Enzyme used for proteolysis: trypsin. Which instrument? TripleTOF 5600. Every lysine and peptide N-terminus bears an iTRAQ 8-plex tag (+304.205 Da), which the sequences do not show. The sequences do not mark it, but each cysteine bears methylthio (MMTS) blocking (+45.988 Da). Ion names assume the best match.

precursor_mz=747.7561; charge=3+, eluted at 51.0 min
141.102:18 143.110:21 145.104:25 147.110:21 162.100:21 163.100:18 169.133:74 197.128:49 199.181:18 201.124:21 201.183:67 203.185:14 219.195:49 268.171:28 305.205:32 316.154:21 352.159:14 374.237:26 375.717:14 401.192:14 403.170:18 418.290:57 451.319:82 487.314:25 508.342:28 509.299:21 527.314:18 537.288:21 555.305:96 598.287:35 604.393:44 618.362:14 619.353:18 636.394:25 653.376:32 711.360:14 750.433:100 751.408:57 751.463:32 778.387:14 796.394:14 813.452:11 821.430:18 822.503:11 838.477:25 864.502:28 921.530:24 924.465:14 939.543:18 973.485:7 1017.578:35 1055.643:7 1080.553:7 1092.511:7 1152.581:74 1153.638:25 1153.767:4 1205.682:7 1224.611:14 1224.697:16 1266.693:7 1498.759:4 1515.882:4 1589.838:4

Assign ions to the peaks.
451.32 (y1); 653.38 (y3); 750.43 (y4); 375.72 (y4^2); 1017.58 (y7); 509.30 (y7^2); 418.29 (b1); 604.39 (b3); 751.46 (b4); 939.54 (b6); 1153.64 (b8); 1224.70 (b9); 487.31 (b2-H2O); 921.53 (b6-H2O)

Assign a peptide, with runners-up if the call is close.
LSVFSTVDAPVAPSDK (high, 99%)

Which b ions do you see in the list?
b1, b3, b4, b6, b8 and b9.

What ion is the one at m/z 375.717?
The annotation at m/z 375.717 is y4^2, which stands for the last 4 residues (PSDK), charge 2+.

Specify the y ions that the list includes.
y1, y3, y4 and y7.